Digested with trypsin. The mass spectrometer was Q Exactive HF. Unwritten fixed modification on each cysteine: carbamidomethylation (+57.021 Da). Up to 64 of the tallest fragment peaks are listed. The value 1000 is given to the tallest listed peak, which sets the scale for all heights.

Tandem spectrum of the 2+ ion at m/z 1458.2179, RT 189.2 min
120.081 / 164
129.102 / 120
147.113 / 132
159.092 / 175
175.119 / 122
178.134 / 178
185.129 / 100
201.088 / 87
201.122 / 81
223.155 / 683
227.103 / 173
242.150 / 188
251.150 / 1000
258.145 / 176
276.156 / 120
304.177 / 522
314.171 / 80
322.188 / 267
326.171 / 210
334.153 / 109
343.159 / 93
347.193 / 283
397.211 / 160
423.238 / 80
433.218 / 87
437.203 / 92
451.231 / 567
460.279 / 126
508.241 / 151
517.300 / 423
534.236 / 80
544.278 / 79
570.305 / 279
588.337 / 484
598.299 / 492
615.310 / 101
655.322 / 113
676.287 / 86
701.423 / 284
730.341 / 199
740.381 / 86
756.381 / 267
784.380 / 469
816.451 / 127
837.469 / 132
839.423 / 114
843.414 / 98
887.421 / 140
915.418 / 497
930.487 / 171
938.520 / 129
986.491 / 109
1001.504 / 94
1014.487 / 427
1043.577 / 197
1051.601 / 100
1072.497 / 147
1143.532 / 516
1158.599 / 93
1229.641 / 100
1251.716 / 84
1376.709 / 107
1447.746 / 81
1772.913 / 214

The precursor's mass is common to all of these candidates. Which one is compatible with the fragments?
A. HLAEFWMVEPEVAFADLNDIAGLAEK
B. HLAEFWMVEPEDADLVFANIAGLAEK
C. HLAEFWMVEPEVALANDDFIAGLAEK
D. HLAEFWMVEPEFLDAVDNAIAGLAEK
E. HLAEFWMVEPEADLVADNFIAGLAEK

A, sequence HLAEFWMVEPEVAFADLNDIAGLAEK. b and y ion matches: 23 for A, 16 for B, 18 for C, 17 for D and 16 for E.

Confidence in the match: 0.99
Peak annotations:
ion	m/z
imm F	120.081
y1-H2O	129.102
y1	147.113
imm W	159.092
internal-LA	185.129
internal-AE	201.088
a2	223.155
internal-EP	227.103
internal-IAG	242.150
b2	251.150
y2-H2O	258.145
y2	276.156
b3-H2O	304.177
internal-LAE	314.171
b3	322.188
internal-VEP	326.171
internal-FW	334.153
internal-DLN	343.159
y3	347.193
internal-PEVA	397.211
a4	423.238
b4-H2O	433.218
b4	451.231
y4	460.279
y5	517.300
internal-AEFW	534.236
internal-PEVAF	544.278
a5	570.305
y6	588.337
b5	598.299
y7	701.423
a6	756.381
b6	784.380
y8	816.451
a7	887.421
b7	915.418
y9	930.487
a8	986.491
b8	1014.487
y10	1043.577
b9	1143.532
y11	1158.599
y12	1229.641
y13	1376.709
y14	1447.746
y17	1772.913